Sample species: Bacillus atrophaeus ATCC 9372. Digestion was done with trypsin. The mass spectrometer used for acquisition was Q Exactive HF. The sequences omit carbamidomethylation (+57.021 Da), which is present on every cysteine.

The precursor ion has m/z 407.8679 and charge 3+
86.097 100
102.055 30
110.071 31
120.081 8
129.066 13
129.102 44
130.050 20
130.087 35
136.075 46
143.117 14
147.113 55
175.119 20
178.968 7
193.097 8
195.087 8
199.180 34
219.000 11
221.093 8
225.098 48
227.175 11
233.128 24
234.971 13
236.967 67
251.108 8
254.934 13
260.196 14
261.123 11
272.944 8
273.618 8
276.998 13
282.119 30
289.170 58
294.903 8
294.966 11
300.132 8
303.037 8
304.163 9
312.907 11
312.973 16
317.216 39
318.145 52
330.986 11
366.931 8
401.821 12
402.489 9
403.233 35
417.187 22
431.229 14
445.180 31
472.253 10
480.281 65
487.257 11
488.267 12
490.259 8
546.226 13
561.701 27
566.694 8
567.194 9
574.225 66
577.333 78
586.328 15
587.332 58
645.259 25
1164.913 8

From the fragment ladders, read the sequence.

The precursor m/z of 407.8679 at charge 3+ translates to a neutral mass of 1220.582 Da.

y series (read from the C-terminus; start 19.018, water plus a proton):
y1 147.113: +128.095 = K
y2 260.196: +113.083 = L/I
y3 317.216: +57.020 = G
y4 480.281: +163.065 = Y
y5 577.333: +97.052 = P
The last y ion falls 644.26 short of MH+, which corresponds to a gap, left open

Take a proton (1.007) as the start and read the b series from the N-terminus:
b2 225.098: +224.091 = a gap that may be H + S (this step gives no order)
b3 282.119: +57.021 = G
b4 445.180: +163.061 = Y
b5 574.225: +129.045 = E
b6 645.259: +71.034 = A

Sequence with mass gaps: [224.091]GYEAPYGLK. Mass does not tell L from I, so L stands for either.

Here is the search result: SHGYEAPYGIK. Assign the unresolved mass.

SH weighs 224.091, for the gap of 224.091.
Whole peptide: calculated 1220.583 Da, measured 1220.582.

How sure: confident, 99%
Identified fragments:
imm L/I 86.097
imm E 102.055
imm H 110.071
y1-H2O 129.102
y1-NH3 130.087
imm Y 136.075
y1 147.113
internal-GY-CO 193.097
internal-HG 195.087
internal-GY 221.093
b2 225.098
internal-PY-CO 233.128
y2 260.196
internal-PY 261.123
b3 282.119
y5²⁺ 289.170
y3 317.216
internal-PYG 318.145
a4 417.187
internal-PYGI 431.229
b4 445.180
y4 480.281
a5 546.226
b5 574.225
y5 577.333
b6 645.259